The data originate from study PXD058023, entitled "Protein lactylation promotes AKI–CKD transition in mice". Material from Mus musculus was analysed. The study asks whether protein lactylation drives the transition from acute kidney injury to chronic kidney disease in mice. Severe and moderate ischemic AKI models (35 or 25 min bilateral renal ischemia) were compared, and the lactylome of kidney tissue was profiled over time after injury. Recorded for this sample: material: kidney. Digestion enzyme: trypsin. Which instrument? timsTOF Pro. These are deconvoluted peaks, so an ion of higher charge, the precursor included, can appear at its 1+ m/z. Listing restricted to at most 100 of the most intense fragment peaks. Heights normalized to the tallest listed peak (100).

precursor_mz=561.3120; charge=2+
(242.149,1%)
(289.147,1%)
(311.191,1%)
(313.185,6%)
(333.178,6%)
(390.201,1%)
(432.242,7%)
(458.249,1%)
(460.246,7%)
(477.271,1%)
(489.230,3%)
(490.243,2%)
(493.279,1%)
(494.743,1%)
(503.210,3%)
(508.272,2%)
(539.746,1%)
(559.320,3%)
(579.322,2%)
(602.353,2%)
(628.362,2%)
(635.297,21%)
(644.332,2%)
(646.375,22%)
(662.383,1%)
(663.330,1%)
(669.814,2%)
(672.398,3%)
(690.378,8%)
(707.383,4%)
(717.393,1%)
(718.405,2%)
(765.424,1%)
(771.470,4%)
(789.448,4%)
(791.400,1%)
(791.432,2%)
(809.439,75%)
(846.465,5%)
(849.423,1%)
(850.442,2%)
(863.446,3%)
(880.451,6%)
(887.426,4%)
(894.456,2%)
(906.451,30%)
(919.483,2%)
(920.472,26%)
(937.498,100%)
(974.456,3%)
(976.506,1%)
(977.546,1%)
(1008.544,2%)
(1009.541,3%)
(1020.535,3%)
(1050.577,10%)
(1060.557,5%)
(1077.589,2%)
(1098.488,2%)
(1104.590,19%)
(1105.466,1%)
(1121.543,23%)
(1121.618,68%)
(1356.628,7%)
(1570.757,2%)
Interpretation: ALQYK(+86.04)VGEK
Estimated probability: 0.90
Precursor error: -3.0 ppm; Matched intensity: 65%; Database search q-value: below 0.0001; From protein: Presequence protease, mitochondrial (Pitrm1, Q8K411); Taxon: Mus musculus; Measured neutral mass: 1120.609 Da; Residues the ladder does not order: E8-K9
Assigned peaks: internal LQ 242.149, b3 313.185, y3 333.178, y4 432.242, y7-H2O++ 460.246, internal YK(+86.04)V 477.271, y5-H2O 628.362, y5 646.375, a5 662.383, b5 690.378, b6 789.448, y6-H2O 791.432, y6 809.439, b7 846.465, y7-H2O 919.483, y7-NH3 920.472, y7 937.498, y8 1050.577, parent 1121.618